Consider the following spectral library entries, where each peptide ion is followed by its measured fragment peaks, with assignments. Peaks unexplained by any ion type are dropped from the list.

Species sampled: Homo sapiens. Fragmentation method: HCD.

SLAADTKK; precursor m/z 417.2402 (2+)
60.045	4	a1
74.061	2	imm T
84.081	4	imm K-NH3
86.097	10	imm L/I
129.103	10	y1-H2O
130.087	2	y1-NH3
147.113	5	y1
173.129	100	a2
201.124	39	b2
230.150	3	int(TK)
272.161	6	b3
275.208	2	y2
317.182	7	y6++
359.154	3	int(AADT)
373.724	6	y7++
376.256	5	y3
491.283	4	y4
562.321	16	y5
615.348	2	y6-H2O
633.357	74	y6
746.442	2	y7
Match confidence: firm, 99%

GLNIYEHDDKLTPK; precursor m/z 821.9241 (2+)
129.102	20	y1-H2O
130.086	6	y1-NH3
136.076	6	imm Y
143.117	20	a2
147.112	17	y1
171.112	18	b2
200.138	12	int(LN-CO)
226.154	19	y2-H2O
228.134	9	int(LN)
244.165	100	y2
285.155	63	b3
345.212	23	y3
370.243	20	a4
398.238	15	b4
496.214	3	int(HDDK)
586.391	14	y5
623.305	9	y10++
679.849	8	y11++
701.421	8	y6
736.874	12	y12++
737.369	13	y12++ 13C
799.409	7	a7
812.922	16	precursor-H2O++
816.443	8	y7
827.407	5	b7
942.433	5	b8
953.504	24	y8
1057.452	13	b9
1064.536	6	y9-H2O
1082.549	17	y9
1185.549	8	b10
1245.606	37	y10
1280.611	9	b11-H2O
1281.619	10	b11-NH3
1298.637	8	b11
1381.663	22	b12-H2O
1399.686	29	b12
Match confidence: firm, 99%